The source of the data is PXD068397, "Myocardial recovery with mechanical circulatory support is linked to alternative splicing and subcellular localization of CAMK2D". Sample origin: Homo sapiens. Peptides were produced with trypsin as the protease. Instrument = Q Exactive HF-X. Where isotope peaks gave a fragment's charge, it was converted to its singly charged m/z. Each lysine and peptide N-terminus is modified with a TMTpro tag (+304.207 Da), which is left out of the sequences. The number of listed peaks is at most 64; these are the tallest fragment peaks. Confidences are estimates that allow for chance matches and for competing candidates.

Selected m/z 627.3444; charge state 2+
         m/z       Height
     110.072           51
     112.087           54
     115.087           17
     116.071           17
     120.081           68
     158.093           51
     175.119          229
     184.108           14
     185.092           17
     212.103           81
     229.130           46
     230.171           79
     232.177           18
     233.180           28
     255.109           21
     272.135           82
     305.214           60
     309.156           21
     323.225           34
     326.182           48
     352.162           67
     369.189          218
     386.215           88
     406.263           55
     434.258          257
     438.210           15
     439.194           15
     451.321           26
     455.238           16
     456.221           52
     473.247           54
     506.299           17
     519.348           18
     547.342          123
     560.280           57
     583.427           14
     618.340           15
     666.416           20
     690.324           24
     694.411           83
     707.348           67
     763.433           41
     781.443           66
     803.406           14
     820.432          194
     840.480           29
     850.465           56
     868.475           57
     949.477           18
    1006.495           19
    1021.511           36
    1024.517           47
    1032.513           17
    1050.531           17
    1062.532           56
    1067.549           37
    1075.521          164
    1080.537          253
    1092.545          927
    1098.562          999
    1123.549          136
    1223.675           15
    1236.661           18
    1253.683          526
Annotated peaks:
immonium R-17: 112.09
immonium F: 120.08
y1-17: 158.09
y1: 175.12
y2-17: 272.14
tag ion: 305.21
y3-17: 369.19
y3: 386.22
a1: 406.26
b1: 434.26
y4-18: 455.24
y4-17: 456.22
y4: 473.25
a2: 519.35
b2: 547.34
y5: 560.28
p-18^2: 618.34
a3: 666.42
y6-17: 690.32
b3: 694.41
y6: 707.35
b4-18: 763.43
b4: 781.44
y7-17: 803.41
y7: 820.43
a5: 840.48
b5-18: 850.47
b5: 868.48
p: 1253.68
Best hit: EIFSSPNR
Probability: 99%
Mods: only the fixed ones; Chemical formula: C49[13C]7H89N13[15N]2O17; Calculated mass: 1252.6736 Da; Error: +0.5 ppm; Intensity explained: 44%; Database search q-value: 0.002; Protein match: Myomesin-3 (MYOM3, Q5VTT5); Residues: 1045-1052; Stretches of unproven order: P6-N7